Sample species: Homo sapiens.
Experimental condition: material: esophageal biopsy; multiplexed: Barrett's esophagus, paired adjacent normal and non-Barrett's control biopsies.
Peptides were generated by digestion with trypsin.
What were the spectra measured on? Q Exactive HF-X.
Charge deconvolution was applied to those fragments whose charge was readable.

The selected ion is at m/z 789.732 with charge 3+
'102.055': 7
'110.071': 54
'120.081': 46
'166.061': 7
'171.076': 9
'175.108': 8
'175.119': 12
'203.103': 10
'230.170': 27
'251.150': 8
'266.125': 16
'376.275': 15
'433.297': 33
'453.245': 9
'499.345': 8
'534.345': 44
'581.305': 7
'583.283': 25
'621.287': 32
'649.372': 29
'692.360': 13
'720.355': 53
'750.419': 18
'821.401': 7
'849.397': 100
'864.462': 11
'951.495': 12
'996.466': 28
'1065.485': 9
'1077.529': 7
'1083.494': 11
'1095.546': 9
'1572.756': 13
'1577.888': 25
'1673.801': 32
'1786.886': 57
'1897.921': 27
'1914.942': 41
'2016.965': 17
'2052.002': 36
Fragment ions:
- y1 +R, 175.119
- y5, 583.283
- y11, 1572.756
- y12 +T, 1673.801
- y13 +L, 1786.886
- y14 +Q, 1914.942
- y15 +H, 2052.002
- b2 +TT, 203.103
- b4 +IH, 453.245
- b5 +Q, 581.305
- y14-NH3, 1897.921
- a2, 175.108
- imm(E), 102.055
- imm(H), 110.071
- whole tag, 230.170
Matches: {"TTIHQLTMQK[TMT6plex]EEDTSGYR": "90%"}
PTMs: a TMT 6/10/11-plex tag on K10 | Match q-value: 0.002 | Source protein: Desmoplakin (DSP, P15924) | Position in protein: 1375-1392 | Organism: Homo sapiens | Measured neutral mass: 2366.174 Da | Order not fixed by the main ion series: M8-D13, T14-Y17